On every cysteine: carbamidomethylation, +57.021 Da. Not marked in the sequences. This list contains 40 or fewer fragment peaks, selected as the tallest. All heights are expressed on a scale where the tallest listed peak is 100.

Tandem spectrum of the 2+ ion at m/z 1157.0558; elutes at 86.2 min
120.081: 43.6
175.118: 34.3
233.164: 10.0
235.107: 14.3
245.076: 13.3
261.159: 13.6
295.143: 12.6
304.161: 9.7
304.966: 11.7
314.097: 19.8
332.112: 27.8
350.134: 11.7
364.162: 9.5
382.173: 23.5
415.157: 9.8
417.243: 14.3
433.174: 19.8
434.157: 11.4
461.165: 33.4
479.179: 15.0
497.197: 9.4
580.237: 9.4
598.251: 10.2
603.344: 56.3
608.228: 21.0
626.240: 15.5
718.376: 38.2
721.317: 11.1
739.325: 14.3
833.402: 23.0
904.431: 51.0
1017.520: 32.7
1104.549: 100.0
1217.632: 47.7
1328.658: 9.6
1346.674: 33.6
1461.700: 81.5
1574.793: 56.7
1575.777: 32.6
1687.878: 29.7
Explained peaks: 120.081 (imm(F)); 175.118 (y1); 233.164 (int(FL-CO)); 235.107 (int(SF)); 245.076 (b2); 261.159 (int(FL)); 295.143 (int(FF)); 304.161 (y2); 314.097 (b3-H2O); 332.112 (b3); 350.134 (int(DSF)); 364.162 (int(SFF-H2O)); 382.173 (int(SFF)); 417.243 (y3); 461.165 (b4-H2O); 479.179 (b4); 598.251 (a5); 603.344 (y5); 608.228 (b5-H2O); 626.240 (b5); 718.376 (y6); 721.317 (b6-H2O); 739.325 (b6); 833.402 (y7); 904.431 (y8); 1017.520 (y9); 1104.549 (y10); 1217.632 (y11); 1328.658 (y12-H2O); 1346.674 (y12); 1461.700 (y13); 1574.793 (y14); 1687.878 (y15)
Peptide matches:
* EDSFFLLDEISLADDSVLER - high, 99%
Chemical formula: C102H157N23O38
Calculated mass: 2312.1060 Da
Error: -3.9 ppm
Share of listed intensity explained: 90%
Bonds covered: 17 of 19
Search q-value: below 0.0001
Protein match: Midasin (Mdn1, A2ANY6)
Location: 1456-1475
Organism: Mus musculus
Order taken from the database: E1-D2, S16-V17

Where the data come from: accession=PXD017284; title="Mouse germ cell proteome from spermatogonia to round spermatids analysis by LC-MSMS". Taxon: Mus musculus. Sample conditions: material: male germ cells; fraction: fraction 1. Protein digestion was performed with trypsin. Data were collected with HCD fragmentation on Q Exactive HF.